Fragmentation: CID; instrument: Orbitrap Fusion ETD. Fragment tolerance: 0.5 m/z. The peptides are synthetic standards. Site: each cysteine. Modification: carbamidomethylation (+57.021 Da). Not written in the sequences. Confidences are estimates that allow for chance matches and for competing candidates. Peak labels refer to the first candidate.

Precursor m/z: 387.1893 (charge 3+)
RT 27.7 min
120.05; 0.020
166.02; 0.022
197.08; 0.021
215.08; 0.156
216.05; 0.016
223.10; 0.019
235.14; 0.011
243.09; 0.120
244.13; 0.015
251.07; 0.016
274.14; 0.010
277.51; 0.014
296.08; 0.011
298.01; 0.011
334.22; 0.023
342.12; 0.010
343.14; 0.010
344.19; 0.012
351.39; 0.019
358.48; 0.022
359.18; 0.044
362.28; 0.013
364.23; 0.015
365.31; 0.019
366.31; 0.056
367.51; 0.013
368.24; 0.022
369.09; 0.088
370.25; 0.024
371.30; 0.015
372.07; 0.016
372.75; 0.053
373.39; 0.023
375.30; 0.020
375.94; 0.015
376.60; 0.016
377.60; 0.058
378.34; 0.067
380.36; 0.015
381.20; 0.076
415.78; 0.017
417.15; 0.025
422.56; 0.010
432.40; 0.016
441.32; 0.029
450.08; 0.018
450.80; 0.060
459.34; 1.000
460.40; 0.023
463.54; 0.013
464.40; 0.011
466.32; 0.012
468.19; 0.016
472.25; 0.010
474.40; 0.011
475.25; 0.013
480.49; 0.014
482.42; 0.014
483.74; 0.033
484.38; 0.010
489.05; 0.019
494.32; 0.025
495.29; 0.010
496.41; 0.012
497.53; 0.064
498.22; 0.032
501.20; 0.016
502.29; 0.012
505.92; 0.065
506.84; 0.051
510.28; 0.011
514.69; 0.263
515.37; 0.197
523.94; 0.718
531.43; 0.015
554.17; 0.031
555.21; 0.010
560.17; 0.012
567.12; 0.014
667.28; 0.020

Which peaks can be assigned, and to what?
459.34 y7^2+; 523.94 y8^2+; 514.69 y8-18^2+; 215.08 a2; 243.09 b2; 554.17 y4; 417.15 y3; 334.22 y5^2+; 166.02 y1; 120.05 F immonium; 667.28 y5; 555.21 y4 iso1

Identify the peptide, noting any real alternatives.
IESYLHNHF (firm)